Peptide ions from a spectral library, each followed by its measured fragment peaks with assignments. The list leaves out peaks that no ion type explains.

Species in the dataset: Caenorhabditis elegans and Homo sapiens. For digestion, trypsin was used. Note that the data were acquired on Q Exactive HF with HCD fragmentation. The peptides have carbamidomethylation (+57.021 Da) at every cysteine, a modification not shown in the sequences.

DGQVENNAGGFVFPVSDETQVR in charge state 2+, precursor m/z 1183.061
[173.055,5] <b2>
[175.120,22] <y1>
[186.088,4] <int. GQ>
[201.123,6] <int. VE-CO>
[228.134,4] <int. QV>
[229.119,8] <int. VE>
[274.187,7] <y2>
[283.104,8] <b3-H2O>
[285.156,4] <int. GQV>
[301.114,41] <b3>
[343.162,4] <int. VEN>
[400.183,9] <b4>
[402.246,5] <y3>
[503.293,8] <y4>
[511.208,5] <b5-H2O>
[528.234,6] <int. PVSDE>
[529.225,7] <b5>
[632.338,30] <y5>
[643.279,7] <b6>
[740.287,8] <b7-NH3>
[747.356,7] <y6>
[810.339,4] <b8-H2O>
[811.322,9] <b8-NH3>
[828.346,7] <b8>
[834.401,20] <y7>
[868.346,4] <b9-NH3>
[925.368,4] <b10-NH3>
[942.398,4] <b10>
[1013.487,6] <y9-NH3>
[1030.518,100] <y9>
[1159.576,4] <y10-H2O>
[1160.567,6] <y10-NH3>
[1177.588,67] <y10>
[1276.651,29] <y11>
[1423.734,10] <y12>
[1480.756,16] <y13>
[1537.767,45] <y14>
[1608.799,21] <y15>
[1722.839,10] <y16>
[1836.890,10] <y17>
[1965.933,10] <y18>
P(correct): 99%